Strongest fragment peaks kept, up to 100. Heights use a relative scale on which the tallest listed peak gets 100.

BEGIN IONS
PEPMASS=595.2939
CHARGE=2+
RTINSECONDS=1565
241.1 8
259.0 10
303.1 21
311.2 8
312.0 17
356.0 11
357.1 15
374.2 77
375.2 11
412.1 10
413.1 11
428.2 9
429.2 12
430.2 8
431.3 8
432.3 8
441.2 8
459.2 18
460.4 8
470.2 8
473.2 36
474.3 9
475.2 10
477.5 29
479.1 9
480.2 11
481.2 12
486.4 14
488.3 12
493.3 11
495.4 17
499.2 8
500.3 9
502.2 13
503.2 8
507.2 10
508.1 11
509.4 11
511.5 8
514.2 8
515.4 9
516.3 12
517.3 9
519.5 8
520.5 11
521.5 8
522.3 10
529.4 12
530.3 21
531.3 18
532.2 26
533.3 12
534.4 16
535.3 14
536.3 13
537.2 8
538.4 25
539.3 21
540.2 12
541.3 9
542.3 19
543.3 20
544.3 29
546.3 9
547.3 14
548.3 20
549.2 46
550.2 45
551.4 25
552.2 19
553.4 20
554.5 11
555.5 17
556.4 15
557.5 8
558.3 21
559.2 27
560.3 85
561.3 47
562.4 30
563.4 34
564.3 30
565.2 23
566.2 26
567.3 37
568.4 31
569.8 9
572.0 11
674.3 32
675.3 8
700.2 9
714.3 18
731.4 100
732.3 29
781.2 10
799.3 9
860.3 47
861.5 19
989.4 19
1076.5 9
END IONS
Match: LSEEGNSVAQR
Confidence in the match: 0.99
PTMs: none
Elemental formula: C47H80N16O20
Calculated monoisotopic mass: 1188.5735 Da
Cleavages seen: 9 of 10
Source protein: Uncharacterized protein (TCDM_05988, V5AXP2)
Observed mass: 1188.573 Da
Residues the ladder does not order: Q10-R11
Matched peaks: 303.1 = y_2 | 312.0 = b_3-H2O | 357.1 = y_3-NH3 or y_7-H2O(2+) | 374.2 = y_3 | 375.2 = y_3 iso1 | 441.2 = b_4-H2O | 459.2 = b_4 | 473.2 = y_4 | 474.3 = y_4 iso1 | 495.4 = y_9(2+) | 516.3 = b_5 | 542.3 = y_5-H2O | 560.3 = y_5 | 674.3 = y_6 | 675.3 = y_6 iso1 | 700.2 = b_7-NH3 | 714.3 = y_7-NH3 | 731.4 = y_7 | 732.3 = y_7 iso1 | 799.3 = b_8-NH3 | 860.3 = y_8 | 861.5 = y_8 iso1 | 989.4 = y_9 | 1076.5 = y_10

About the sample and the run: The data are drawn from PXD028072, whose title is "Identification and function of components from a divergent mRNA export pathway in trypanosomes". The sample derives from Trypanosoma cruzi Dm28c. The sample: strain: Dm28c; treatment: pull-down bait TcSub2. Proteolysis: trypsin. MS instrument: LTQ Orbitrap XL ETD. Fragment m/z values are accurate only to about 0.5.